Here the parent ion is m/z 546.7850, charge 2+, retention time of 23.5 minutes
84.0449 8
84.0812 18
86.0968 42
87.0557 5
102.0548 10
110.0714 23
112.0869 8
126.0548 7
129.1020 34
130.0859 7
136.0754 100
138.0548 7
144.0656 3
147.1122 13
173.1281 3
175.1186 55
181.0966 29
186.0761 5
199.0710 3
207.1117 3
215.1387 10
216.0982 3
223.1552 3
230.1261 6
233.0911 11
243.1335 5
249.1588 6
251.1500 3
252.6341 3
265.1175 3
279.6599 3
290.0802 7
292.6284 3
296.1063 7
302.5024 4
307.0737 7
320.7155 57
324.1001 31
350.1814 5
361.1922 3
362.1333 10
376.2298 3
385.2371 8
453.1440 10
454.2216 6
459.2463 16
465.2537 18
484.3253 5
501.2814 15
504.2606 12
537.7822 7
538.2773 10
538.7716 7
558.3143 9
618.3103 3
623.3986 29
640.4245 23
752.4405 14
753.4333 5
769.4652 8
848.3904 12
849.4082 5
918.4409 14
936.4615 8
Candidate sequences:
1. YC[Carbamidomethyl]EPVIRR: strong, 85%
Elemental formula: C47H77N15O13S | Calculated monoisotopic mass: 1091.5546 Da | Cleavages seen: 4 of 7 | From protein: 26S proteasome non-ATPase regulatory subunit 2 (100121377, A0A7M7GEY0) | Position in protein: 667-674 | Taxon: Nasonia vitripennis | Measured neutral mass: 1091.555 Da
Peaks accounted for: 175.12 -> y1, 640.42 -> y5, 320.72 -> y5++, 769.47 -> y6, 385.24 -> y6++, 465.25 -> y7++, 324.10 -> b2, 453.14 -> b3, 918.44 -> b7, 623.40 -> y5-NH3, 752.44 -> y6-NH3, 376.23 -> y6-H2O++, 296.11 -> a2, 537.78 -> parent-H2O++, 290.08 -> internal-C[Carbamidomethyl]E, 84.04 -> imm. E-H2O, 86.10 -> imm. L/I, 102.05 -> imm. E, 112.09 -> imm. R-NH3, 136.08 -> imm. Y

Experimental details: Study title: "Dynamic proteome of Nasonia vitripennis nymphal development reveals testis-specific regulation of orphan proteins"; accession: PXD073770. The sample derives from Nasonia vitripennis. Digestion of the proteins employed trypsin. Instrument = Q Exactive HF.